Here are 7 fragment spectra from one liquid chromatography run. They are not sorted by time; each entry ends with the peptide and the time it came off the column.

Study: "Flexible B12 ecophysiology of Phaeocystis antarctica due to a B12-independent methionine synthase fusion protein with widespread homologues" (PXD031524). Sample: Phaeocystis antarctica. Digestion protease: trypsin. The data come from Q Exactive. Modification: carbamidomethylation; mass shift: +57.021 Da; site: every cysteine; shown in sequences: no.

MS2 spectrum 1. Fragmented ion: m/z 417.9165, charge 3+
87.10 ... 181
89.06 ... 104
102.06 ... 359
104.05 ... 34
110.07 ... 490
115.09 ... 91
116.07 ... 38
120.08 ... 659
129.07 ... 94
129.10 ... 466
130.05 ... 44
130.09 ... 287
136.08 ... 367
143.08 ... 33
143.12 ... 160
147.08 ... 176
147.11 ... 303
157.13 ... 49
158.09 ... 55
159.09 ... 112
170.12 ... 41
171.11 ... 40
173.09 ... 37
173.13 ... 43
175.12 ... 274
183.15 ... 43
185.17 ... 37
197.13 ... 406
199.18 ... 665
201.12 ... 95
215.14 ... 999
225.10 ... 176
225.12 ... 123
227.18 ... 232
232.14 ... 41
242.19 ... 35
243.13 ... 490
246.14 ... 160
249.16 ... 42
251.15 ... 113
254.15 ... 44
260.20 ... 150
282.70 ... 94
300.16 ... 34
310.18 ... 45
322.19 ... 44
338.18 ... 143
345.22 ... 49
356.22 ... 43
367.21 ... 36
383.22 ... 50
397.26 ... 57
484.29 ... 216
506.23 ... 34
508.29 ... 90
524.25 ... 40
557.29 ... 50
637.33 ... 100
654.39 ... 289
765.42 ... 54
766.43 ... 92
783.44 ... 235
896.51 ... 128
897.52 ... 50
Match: ILEIEGLSHLK
Confidence: 0.99
Peak labels: 147.11: y_1 +K, 260.20: y_2 +L, 397.26: y_3 +H, 484.29: y_4 +S, 654.39: y_6 +GL, 783.44: y_7 +E, 227.18: b_2 +IL, 356.22: b_3 +E, 129.10: y_1-18, 130.09: y_1-17, 242.19: y_2-18, 765.42: y_7-18, 383.22: y_7-18(2+), 199.18: a_2, 300.16: IEG internal, 338.18: LSH internal, 102.06: imm. E, 110.07: imm. H
RT (min): 68.0

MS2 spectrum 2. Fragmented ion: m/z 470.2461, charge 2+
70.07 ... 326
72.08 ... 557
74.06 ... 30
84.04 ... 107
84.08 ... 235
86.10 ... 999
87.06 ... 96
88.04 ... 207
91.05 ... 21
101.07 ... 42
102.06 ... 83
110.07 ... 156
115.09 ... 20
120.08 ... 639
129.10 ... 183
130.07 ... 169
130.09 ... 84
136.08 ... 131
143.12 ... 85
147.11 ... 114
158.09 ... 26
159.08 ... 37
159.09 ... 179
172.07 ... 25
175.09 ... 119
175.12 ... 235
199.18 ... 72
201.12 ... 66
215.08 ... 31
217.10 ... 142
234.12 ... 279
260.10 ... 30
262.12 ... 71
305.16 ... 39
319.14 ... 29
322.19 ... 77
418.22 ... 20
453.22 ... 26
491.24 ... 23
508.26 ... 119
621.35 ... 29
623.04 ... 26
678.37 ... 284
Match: NFGIWFR
Confidence: 0.99
Peak labels: 175.12: y_1 +R, 322.19: y_2 +F, 508.26: y_3 +W, 621.35: y_4 +I, 678.37: y_5 +G, 262.12: b_2 +NF, 319.14: b_3 +G, 158.09: y_1-17, 305.16: y_2-17, 491.24: y_3-17, 87.06: a_1, 234.12: a_2, 86.10: imm. L/I, 120.08: imm. F, 159.09: imm. W
RT (min): 89.6

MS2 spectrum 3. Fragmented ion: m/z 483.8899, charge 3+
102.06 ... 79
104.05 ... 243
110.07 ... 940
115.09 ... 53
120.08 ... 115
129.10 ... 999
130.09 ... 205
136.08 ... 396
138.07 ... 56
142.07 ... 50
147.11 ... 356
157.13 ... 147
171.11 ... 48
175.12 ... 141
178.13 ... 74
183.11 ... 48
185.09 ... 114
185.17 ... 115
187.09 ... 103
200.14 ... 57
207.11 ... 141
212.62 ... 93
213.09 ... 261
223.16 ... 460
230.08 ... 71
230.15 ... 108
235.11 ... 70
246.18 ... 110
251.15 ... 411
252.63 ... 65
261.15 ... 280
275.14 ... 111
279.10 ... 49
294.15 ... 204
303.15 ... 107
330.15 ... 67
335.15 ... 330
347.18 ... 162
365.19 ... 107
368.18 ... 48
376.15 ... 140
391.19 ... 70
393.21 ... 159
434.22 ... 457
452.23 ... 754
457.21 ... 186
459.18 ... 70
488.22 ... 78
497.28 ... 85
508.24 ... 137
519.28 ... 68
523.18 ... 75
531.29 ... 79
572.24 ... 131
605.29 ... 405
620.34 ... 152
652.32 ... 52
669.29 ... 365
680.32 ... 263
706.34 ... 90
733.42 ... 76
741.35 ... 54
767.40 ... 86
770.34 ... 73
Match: HINSPMTPDYM(+15.99)K
Confidence: 0.99
Peak labels: 147.11: y_1 +K, 294.15: y_2 +M(+15.99), 457.21: y_3 +Y, 572.24: y_4 +D, 669.29: y_5 +P, 335.15: y_5(2+), 770.34: y_6 +T, 251.15: b_2 +HI, 365.19: b_3 +N, 452.23: b_4 +S, 275.14: b_5(2+) +P, 680.32: b_6 +M, 391.19: b_7(2+) +T, 129.10: y_1-18, 130.09: y_1-17, 230.15: y_2-64, 393.21: y_3-64, 508.24: y_4-64, 605.29: y_5-64, 303.15: y_5-64(2+), 706.34: y_6-64, 347.18: b_3-18, 434.22: b_4-18, 488.22: b_9-18(2+), 223.16: a_2, 185.09: SP internal, 213.09: PD internal, 279.10: DY internal, 330.15: PMT internal, 376.15: PDY internal, 104.05: imm. M, 110.07: imm. H, 136.08: imm. Y
RT (min): 28.6

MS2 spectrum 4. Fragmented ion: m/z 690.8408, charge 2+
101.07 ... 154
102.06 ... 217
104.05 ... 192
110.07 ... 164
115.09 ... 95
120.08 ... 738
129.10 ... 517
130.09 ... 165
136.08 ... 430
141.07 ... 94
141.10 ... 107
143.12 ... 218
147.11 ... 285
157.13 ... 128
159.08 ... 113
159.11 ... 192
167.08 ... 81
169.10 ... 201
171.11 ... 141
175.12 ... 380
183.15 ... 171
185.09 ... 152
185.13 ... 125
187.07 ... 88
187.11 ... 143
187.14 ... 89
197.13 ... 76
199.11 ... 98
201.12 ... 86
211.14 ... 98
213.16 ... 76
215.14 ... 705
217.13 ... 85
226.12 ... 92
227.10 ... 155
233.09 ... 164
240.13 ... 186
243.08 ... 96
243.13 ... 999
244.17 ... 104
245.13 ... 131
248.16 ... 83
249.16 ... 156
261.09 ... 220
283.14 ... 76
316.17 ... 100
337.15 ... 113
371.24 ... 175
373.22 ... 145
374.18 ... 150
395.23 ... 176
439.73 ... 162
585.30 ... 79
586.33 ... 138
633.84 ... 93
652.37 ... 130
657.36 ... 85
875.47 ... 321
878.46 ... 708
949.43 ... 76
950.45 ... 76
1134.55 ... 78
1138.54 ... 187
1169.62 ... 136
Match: IEMEPETGVTFK
Confidence: 0.99
Peak labels: 147.11: y_1 +K, 395.23: y_3 +TF, 652.37: y_6 +TGV, 878.46: y_8 +PE, 439.73: y_8(2+), 1138.54: y_10 +ME, 243.13: b_2 +IE, 374.18: b_3 +M, 129.10: y_1-18, 130.09: y_1-17, 215.14: a_2, 102.06: imm. E, 104.05: imm. M, 120.08: imm. F
RT (min): 54.0

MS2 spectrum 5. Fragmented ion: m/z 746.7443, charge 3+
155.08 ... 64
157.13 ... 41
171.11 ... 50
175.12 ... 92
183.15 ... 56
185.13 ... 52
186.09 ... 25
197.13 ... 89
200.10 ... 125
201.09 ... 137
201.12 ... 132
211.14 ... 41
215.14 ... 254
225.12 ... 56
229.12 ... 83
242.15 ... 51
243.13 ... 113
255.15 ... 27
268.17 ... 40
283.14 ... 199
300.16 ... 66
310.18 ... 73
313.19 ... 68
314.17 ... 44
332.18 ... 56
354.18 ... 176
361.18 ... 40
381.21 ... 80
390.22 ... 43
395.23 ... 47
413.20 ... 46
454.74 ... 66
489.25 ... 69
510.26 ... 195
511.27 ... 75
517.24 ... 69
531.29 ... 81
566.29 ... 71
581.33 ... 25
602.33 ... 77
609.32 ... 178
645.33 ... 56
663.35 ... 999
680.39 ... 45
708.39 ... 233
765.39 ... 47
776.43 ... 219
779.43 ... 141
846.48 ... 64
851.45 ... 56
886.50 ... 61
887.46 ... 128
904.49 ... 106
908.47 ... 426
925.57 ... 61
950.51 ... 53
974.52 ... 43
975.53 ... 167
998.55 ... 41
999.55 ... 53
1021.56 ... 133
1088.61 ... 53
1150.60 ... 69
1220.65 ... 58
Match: ELPPSLDVVAELAQLPGQAYK
Confidence: 0.99
Peak labels: 310.18: y_2 +YK, 381.21: y_3 +A, 566.29: y_5 +GQ, 663.35: y_6 +P, 332.18: y_6(2+), 776.43: y_7 +L, 904.49: y_8 +Q, 975.53: y_9 +A, 1088.61: y_10 +L, 609.32: y_11(2+) +E, 998.55: y_19(2+), 243.13: b_2 +EL, 851.45: b_8, 950.51: b_9 +V, 1021.56: b_10 +A, 1150.60: b_11 +E, 887.46: y_8-17, 225.12: b_2-18, 215.14: a_2, 155.08: PG internal, 157.13: LA-28 internal, 171.11: VA internal, 183.15: LP-28 internal, 185.13: LA internal, 186.09: GQ internal, 200.10: AQ internal, 201.09: AE internal, 201.12: SL internal, 211.14: LP internal, 229.12: LD internal, 242.15: QL internal, 268.17: LPG internal, 283.14: PGQ internal, 300.16: VAE internal, 313.19: LAQ internal, 314.17: DVV internal, 354.18: PGQA internal, 395.23: LPPS internal, 413.20: PSLD internal, 510.26: PPSLD internal, 517.24: PGQAY internal
RT (min): 108.5

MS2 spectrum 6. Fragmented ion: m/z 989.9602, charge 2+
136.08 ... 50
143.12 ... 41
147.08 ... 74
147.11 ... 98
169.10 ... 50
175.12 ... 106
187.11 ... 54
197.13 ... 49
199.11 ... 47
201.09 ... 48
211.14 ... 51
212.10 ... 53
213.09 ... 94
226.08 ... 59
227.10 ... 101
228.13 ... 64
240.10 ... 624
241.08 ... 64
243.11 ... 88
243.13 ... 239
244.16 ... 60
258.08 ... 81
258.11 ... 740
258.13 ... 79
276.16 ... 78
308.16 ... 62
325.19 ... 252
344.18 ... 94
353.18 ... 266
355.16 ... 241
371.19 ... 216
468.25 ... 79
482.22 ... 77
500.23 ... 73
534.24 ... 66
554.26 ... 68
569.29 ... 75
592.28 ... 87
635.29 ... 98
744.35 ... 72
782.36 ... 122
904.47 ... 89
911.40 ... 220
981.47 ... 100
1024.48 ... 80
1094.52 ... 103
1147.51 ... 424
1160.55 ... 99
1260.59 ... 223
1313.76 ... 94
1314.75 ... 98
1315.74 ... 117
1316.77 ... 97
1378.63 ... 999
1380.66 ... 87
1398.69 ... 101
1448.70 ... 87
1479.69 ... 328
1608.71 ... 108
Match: EQIETPEQIEFTEEEK
Confidence: 0.99
Peak labels: 147.11: y_1 +K, 276.16: y_2 +E, 534.24: y_4 +EE, 635.29: y_5 +T, 782.36: y_6 +F, 911.40: y_7 +E, 1024.48: y_8 +I, 1378.63: y_11 +PEQ, 1479.69: y_12 +T, 1608.71: y_13 +E, 258.11: b_2 +EQ, 371.19: b_3 +I, 500.23: b_4 +E, 240.10: b_2-18, 241.08: b_2-17, 353.18: b_3-18, 482.22: b_4-18, 199.11: TP internal, 227.10: PE internal, 243.13: IE internal, 344.18: IET internal, 355.16: PEQ internal, 468.25: PEQI internal, 744.35: PEQIEF internal
RT (min): 58.5

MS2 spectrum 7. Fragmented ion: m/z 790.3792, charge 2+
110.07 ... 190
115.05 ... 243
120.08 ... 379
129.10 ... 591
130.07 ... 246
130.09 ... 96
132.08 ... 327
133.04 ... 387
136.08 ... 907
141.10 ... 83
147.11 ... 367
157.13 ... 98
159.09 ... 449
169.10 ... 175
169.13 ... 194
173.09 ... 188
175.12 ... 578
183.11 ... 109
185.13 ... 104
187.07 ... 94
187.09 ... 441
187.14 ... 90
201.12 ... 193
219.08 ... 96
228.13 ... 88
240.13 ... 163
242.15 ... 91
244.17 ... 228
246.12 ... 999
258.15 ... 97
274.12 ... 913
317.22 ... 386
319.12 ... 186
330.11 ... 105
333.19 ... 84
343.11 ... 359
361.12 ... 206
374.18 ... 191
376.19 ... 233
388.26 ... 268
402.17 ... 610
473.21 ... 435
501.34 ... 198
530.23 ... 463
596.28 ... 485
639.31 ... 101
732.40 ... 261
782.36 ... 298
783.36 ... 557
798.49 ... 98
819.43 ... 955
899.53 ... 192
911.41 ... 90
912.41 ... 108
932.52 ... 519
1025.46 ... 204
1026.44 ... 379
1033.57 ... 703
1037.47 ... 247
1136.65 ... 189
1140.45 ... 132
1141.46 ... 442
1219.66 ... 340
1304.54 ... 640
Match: EACWTISNITAGTR
Confidence: 0.99
Peak labels: 175.12: y_1 +R, 333.19: y_3 +GT, 732.40: y_7, 819.43: y_8 +S, 932.52: y_9 +I, 1033.57: y_10 +T, 1219.66: y_11 +W, 361.12: b_3 +EAC, 343.11: b_3-18, 173.09: a_2, 133.04: imm. C(cam), 159.09: imm. W
RT (min): 66.8